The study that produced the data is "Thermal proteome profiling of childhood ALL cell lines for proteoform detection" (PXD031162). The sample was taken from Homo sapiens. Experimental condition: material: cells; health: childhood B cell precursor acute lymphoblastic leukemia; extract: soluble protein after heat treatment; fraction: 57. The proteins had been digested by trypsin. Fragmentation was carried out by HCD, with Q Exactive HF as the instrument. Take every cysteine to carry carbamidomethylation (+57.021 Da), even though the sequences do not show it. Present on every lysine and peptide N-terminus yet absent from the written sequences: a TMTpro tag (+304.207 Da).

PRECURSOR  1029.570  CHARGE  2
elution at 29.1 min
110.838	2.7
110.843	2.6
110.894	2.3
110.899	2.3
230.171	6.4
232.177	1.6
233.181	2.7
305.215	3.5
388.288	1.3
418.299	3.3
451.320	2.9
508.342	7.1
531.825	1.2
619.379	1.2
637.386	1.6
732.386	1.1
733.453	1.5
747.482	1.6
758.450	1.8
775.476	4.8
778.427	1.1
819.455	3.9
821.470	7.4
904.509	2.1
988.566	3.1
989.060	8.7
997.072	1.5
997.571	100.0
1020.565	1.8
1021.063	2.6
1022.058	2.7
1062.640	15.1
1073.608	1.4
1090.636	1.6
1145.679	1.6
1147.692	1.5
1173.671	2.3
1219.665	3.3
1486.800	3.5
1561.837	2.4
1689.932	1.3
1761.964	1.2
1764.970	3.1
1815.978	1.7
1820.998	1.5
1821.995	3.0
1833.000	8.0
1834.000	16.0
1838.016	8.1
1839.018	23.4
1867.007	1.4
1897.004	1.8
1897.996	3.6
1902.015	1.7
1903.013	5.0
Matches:
- LSNRPAFM[Oxidation]PSEGK, 0.65
- ISNRPAFM[Oxidation]PSEGK, 0.25
Mass alone cannot separate the I and L versions.
Neutral mass: 2057.125 Da
Assigned peaks (top candidate):
997.571 precursor-CH4SO 2+
1062.640 a7
821.470 y5
508.342 y2
775.476 b4
305.215 cleaved tag
1486.800 b11-CH4SO
418.299 b1
1219.665 b8-H2O
451.320 y1
1021.063 precursor-NH3 2+
1173.671 b8-CH4SO
904.509 y6-CH4SO
758.450 b4-NH3
1020.565 precursor-H2O 2+
1090.636 b7
747.482 a4
637.386 y3
1073.608 b7-NH3
619.379 b3